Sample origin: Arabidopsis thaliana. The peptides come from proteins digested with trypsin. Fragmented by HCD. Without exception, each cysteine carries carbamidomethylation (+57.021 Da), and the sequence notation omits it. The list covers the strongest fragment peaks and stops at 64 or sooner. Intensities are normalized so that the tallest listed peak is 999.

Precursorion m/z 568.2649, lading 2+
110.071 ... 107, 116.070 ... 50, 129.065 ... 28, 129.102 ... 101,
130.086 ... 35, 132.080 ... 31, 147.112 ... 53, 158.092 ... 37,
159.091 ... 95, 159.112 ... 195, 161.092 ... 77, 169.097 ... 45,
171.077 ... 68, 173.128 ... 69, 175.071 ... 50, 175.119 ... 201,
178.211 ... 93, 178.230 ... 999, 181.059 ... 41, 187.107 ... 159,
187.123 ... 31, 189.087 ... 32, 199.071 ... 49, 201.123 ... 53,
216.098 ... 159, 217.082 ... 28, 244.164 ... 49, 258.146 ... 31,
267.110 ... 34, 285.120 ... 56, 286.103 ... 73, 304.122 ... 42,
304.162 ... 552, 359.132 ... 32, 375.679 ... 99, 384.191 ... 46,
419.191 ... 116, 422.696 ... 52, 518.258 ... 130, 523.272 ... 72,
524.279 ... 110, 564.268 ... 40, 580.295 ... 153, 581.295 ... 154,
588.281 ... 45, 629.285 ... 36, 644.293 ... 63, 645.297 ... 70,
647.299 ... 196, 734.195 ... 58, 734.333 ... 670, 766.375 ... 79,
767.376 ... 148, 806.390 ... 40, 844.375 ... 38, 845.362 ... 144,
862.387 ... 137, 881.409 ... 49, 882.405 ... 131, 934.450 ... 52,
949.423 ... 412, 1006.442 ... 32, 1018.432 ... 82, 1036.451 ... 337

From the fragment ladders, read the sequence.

The 2+ precursor ion, m/z 568.2649, has neutral mass 1134.515 Da.

y fragments, read from the C-terminus, starting with one water and one proton (19.018):
y1 175.119: +156.101 = R
y2 304.162: +129.043 = E
y3 419.191: +115.029 = D
y4 518.258: +99.067 = V
y5 647.299: +129.041 = tentatively E
y6 734.333: +87.034 = S
y7 862.387: +128.054 = Q
y8 949.423: +87.036 = S
y9 1036.451: +87.028 = S
From the end of the y ladder to the whole peptide (MH+): 99.07 = V

Partial sequence: VSSQS[gap 129.041]VDER.

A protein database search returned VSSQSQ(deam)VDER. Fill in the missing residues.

The gap of 129.041 is Q(deam), calculated 129.043.
Total: 1134.515 Da calculated, 1134.515 Da from the precursor.

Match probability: 99%
Peak identities:
734.33  y6
304.16  y2
949.42  y8
1036.45  y9
175.12  y1
647.30  y5
159.11  a2
216.10  internal SQ
187.11  b2
845.36  y7-NH3
862.39  y7
518.26  y4
419.19  y3
1018.43  y9-H2O
422.70  y7-H2O++
175.07  internal SS
199.07  internal SQ(deam)-H2O
384.19  b4-H2O
169.10  b2-H2O
844.38  y7-H2O
158.09  y1-NH3
629.29  y5-H2O
189.09  internal SQ(deam)-CO
217.08  internal SQ(deam)